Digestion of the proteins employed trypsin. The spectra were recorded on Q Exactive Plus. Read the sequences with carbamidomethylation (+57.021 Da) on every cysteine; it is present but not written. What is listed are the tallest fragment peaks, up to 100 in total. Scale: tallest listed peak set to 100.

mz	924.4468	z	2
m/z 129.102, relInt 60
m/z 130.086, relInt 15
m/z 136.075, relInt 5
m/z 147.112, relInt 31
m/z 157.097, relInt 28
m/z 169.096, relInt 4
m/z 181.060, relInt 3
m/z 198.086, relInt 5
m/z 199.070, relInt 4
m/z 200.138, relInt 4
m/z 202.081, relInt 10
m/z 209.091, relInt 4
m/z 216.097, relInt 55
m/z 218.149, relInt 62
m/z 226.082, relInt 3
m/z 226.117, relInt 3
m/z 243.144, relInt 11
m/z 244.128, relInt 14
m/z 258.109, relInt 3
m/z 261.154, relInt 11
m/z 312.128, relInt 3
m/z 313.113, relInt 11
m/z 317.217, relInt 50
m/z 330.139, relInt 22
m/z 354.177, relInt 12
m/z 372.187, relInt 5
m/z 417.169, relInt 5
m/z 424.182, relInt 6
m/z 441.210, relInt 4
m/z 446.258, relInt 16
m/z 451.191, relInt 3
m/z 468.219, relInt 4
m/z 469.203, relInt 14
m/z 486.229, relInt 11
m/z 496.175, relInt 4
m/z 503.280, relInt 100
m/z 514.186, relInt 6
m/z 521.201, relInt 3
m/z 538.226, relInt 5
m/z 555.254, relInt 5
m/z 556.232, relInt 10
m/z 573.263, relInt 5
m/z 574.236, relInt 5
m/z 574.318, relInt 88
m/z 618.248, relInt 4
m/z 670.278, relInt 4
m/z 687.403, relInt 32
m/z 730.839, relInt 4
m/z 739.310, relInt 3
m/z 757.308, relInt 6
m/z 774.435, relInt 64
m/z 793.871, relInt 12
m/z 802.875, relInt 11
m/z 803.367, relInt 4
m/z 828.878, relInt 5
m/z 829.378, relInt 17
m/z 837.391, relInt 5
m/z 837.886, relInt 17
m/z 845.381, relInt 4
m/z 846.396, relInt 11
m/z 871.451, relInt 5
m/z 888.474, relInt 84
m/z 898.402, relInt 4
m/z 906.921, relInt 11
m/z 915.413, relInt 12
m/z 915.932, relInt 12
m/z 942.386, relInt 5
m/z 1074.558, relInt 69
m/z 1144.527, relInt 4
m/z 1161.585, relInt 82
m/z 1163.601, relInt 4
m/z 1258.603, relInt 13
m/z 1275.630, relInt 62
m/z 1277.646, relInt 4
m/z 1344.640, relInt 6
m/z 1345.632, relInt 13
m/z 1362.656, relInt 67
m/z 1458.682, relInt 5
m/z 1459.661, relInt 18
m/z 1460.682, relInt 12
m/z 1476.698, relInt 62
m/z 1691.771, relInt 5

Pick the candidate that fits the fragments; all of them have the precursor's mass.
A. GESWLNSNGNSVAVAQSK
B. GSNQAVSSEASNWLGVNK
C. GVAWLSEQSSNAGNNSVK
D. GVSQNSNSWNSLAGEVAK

Result: D, GVSQNSNSWNSLAGEVAK.

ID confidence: very high
Peak labels: 147.112 [y1] | 218.149 [y2] | 317.217 [y3] | 446.258 [y4] | 503.280 [y5] | 574.318 [y6] | 687.403 [y7] | 774.435 [y8] | 888.474 [y9] | 1074.558 [y10] | 1161.585 [y11] | 1275.630 [y12] | 1362.656 [y13] | 1476.698 [y14] | 802.875 [y15^2] | 1691.771 [y16] | 846.396 [y16^2] | 157.097 [b2] | 244.128 [b3] | 372.187 [b4] | 486.229 [b5] | 573.263 [b6] | 130.086 [y1-NH3] | 200.138 [y2-H2O] | 871.451 [y9-NH3] | 1258.603 [y12-NH3] | 1344.640 [y13-H2O] | 1458.682 [y14-H2O] | 1459.661 [y14-NH3] | 793.871 [y15-H2O^2] | 837.391 [y16-H2O^2] | 837.886 [y16-NH3^2] | 226.117 [b3-H2O] | 354.177 [b4-H2O] | 468.219 [b5-H2O] | 469.203 [b5-NH3] | 555.254 [b6-H2O] | 556.232 [b6-NH3] | 670.278 [b7-NH3] | 757.308 [b8-NH3] | 129.102 [a2] | 915.932 [p-NH3^2] | 198.086 [internal-SQ-H2O] | 202.081 [internal-NS] | 216.097 [internal-SQ] | 258.109 [internal-AGE] | 312.128 [internal-SQN-H2O] | 330.139 [internal-SQN] | 417.169 [internal-SQNS]